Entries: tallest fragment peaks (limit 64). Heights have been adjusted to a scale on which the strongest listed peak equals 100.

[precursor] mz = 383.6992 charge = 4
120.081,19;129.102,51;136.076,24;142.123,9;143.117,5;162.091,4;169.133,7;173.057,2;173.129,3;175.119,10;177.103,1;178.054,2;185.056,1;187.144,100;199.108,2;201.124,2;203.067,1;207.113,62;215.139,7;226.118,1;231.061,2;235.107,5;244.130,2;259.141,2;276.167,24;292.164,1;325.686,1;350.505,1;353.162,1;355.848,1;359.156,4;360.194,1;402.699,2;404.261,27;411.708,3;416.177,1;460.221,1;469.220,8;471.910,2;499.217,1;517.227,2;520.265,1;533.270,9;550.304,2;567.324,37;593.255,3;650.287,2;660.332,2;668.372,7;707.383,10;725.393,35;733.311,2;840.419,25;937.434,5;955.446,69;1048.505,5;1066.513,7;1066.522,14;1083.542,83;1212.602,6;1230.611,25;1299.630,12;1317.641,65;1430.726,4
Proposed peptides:
  TTILGHSMGGM[Oxidation]LAAR | 30%
  TTILGHSM[Oxidation]GGMLAAR | 15%
  DVVAVSNTLDHFSK | 5%
Observed mass: 1530.768 Da
Fragment annotation (top candidate):
120.081,19 (n/a);129.102,51 (n/a);136.076,24 (n/a);142.123,9 (n/a);143.117,5 (n/a);162.091,4 (n/a);169.133,7 (n/a);173.057,2 (n/a);173.129,3 (n/a);175.119,10 (y1);177.103,1 (n/a);178.054,2 (n/a);185.056,1 (n/a);187.144,100 (n/a);199.108,2 (n/a);201.124,2 (n/a);203.067,1 (n/a);207.113,62 (n/a);215.139,7 (n/a);226.118,1 (n/a);231.061,2 (n/a);235.107,5 (n/a);244.130,2 (n/a);259.141,2 (n/a);276.167,24 (n/a);292.164,1 (n/a);325.686,1 (n/a);350.505,1 (n/a);353.162,1 (n/a);355.848,1 (n/a);359.156,4 (n/a);360.194,1 (n/a);402.699,2 (n/a);404.261,27 (n/a);411.708,3 (y8^2);416.177,1 (n/a);460.221,1 (n/a);469.220,8 (n/a);471.910,2 (n/a);499.217,1 (n/a);517.227,2 (n/a);520.265,1 (n/a);533.270,9 (n/a);550.304,2 (n/a);567.324,37 (n/a);593.255,3 (n/a);650.287,2 (n/a);660.332,2 (n/a);668.372,7 (n/a);707.383,10 (n/a);725.393,35 (n/a);733.311,2 (n/a);840.419,25 (n/a);937.434,5 (n/a);955.446,69 (n/a);1048.505,5 (n/a);1066.513,7 (n/a);1066.522,14 (n/a);1083.542,83 (n/a);1212.602,6 (n/a);1230.611,25 (n/a);1299.630,12 (n/a);1317.641,65 (n/a);1430.726,4 (y14)

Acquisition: The biological source of the sample is Flavobacterium johnsoniae. Protease used: trypsin. MS used: Q Exactive Plus. These are deconvoluted peaks, so an ion of higher charge, the precursor included, can appear at its 1+ m/z.